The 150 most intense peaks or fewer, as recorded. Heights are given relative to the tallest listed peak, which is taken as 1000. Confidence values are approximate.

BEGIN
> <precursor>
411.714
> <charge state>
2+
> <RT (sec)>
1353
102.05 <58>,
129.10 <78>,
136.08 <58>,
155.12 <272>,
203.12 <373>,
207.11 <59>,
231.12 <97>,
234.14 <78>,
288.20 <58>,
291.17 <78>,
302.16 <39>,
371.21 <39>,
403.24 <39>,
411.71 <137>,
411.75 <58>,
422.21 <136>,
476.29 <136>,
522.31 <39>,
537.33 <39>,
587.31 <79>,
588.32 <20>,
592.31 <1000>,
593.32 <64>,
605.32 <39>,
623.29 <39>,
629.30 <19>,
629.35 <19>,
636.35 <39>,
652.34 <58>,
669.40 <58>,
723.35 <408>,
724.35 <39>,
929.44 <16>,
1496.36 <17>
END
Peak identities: 234.14 -> y2, 291.17 -> y3, 422.21 -> y4, 592.31 -> y6, 723.35 -> y7, 231.12 -> b2, 129.10 -> y1-H2O, 203.12 -> a2, 411.71 -> p++
Leading candidate: VMGIMGSK
Match confidence: near certain, 99%
PTMs: none | Calculated monoisotopic mass: 821.4139 Da | Share of listed intensity explained: 63% | Protein match: Bifunctional aspartokinase/homoserine dehydrogenase 2, chloroplastic-like isoform X1 (LOC101495466, A0A1S2YB74) | Taxon: Cicer arietinum | Observed mass: 821.413 Da

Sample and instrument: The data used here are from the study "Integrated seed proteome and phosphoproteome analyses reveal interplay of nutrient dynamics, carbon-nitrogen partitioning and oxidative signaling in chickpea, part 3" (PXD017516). organism=Cicer arietinum. For digestion, trypsin was used. Spectra from TripleTOF 6600.